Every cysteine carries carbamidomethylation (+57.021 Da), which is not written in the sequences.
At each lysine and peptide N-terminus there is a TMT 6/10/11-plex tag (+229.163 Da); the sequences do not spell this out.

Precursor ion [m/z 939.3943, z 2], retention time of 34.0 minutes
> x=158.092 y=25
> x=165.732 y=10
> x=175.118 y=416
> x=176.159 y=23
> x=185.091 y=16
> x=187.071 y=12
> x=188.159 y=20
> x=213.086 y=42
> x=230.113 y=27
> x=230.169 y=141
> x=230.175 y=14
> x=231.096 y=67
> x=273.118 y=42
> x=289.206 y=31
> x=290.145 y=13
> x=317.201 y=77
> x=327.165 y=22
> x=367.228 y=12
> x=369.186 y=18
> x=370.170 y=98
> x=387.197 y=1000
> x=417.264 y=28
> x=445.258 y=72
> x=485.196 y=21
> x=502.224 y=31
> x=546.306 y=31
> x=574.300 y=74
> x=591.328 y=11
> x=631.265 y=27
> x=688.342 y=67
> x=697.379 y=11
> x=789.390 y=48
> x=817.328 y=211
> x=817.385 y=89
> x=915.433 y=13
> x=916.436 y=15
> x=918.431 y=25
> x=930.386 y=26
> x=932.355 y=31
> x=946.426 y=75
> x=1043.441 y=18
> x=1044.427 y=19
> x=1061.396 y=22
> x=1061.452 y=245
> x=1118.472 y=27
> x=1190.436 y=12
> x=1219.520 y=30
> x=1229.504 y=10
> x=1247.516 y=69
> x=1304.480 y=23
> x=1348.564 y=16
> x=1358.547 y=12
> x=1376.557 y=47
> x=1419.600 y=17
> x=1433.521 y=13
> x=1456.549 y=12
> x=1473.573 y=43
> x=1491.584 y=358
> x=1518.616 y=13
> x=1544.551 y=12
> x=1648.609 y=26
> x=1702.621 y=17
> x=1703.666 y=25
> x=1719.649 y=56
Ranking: {"SQENEEDGEEDPDR": 0.99}
PTMs: only the fixed ones
Chemical formula: C70[13C]4H113N20[15N]O36
Bond coverage: 13 of 13
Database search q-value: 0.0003
Protein: Presenilin-2 (PSEN2, P49810)
Observed mass: 1876.774 Da
Assigned peaks: {"y1-NH3": 158.092, "y1": 175.118, "internal DP-CO": 185.091, "internal GE": 187.071, "internal DP": 213.086, "intact tag": 230.169, "y2-NH3": 273.118, "a1": 289.206, "y2": 290.145, "b1": 317.201, "y3-H2O": 369.186, "y3-NH3": 370.170, "y3": 387.197, "a2": 417.264, "b2": 445.258, "y4-NH3": 485.196, "y4": 502.224, "a3": 546.306, "b3": 574.300, "y5": 631.265, "b4": 688.342, "a5": 789.390, "y7": 817.328, "b5": 817.385, "a6": 918.431, "prec-H2O^2": 930.386, "y8": 932.355, "b6": 946.426, "b7-H2O": 1043.441, "b7-NH3": 1044.427, "y9": 1061.396, "b7": 1061.452, "b8": 1118.472, "y10": 1190.436, "a9": 1219.520, "b9-H2O": 1229.504, "b9": 1247.516, "y11": 1304.480, "a10": 1348.564, "b10-H2O": 1358.547, "b10": 1376.557, "y12": 1433.521, "b11-H2O": 1473.573, "b11": 1491.584, "y13-NH3": 1544.551, "b13": 1703.666}

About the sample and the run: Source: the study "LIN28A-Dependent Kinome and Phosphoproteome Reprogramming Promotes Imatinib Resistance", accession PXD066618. Organism: Homo sapiens. The study compares the proteome and phosphoproteome of the K562 chronic myeloid leukemia cell line with an imatinib-resistant derivative (ImR), cultured with or without imatinib, to find mediators of tyrosine kinase inhibitor resistance. Further TMT plexes compare ImR cells with LIN28A shRNA knockdown against scrambled control, and K562 cells overexpressing LIN28A against empty vector. Each run is a high-pH fraction of one multiplexed TMT-11plex pool, so conditions are mixed within each run. SP3 cleanup, LysC/trypsin digestion, TMT-11plex labelling with pervanadate-treated pTyr booster channel; SH2-superbinder pTyr enrichment then Ti4+-IMAC pSer/pThr enrichment; high-pH reversed-phase fractionation; nanoLC C18 on a Q Exactive Plus in DDA mode. Conditions of this sample: material: cells; medium: IMDM with GlutaMAX and 10% fetal bovine serum; extract: pSer/pThr phosphopeptides (Ti4+-IMAC). Enzyme: trypsin. For these measurements the instrument was Q Exactive Plus and fragmentation was done by HCD.